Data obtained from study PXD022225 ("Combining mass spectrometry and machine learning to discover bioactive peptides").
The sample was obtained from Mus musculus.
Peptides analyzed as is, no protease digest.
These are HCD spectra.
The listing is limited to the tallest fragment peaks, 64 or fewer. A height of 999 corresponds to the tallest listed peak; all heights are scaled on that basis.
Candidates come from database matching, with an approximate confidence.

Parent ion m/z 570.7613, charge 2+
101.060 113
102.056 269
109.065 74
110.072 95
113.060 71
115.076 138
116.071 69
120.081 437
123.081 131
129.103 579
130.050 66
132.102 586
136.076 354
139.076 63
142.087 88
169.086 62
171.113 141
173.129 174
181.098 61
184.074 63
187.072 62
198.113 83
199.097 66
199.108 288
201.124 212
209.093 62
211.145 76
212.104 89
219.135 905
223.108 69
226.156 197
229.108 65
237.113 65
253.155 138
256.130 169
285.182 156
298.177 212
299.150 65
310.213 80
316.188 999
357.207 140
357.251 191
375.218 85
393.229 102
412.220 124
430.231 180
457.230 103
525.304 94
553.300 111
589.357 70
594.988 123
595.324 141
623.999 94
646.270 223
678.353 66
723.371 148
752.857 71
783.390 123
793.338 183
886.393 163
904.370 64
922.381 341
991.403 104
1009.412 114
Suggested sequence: KSGEEDFESL
Confidence: 90%
Other possibilities: n/a
Modifications: none; Calculated monoisotopic mass: 1139.4982 Da; Mass error: +8.6 ppm; Precursor neutral mass: 1139.508 Da; Order taken from the database: K1-D6
Fragment annotation:
mz,ion
102.056,E immonium
120.081,F immonium
132.102,y(1)
199.108,b(2)-NH3
201.124,y(2)-H2O
219.135,y(2)
256.130,b(3)-NH3
646.270,b(6)
793.338,b(7)
904.370,b(8)-H2O
922.381,b(8)
991.403,b(9)-H2O
1009.412,b(9)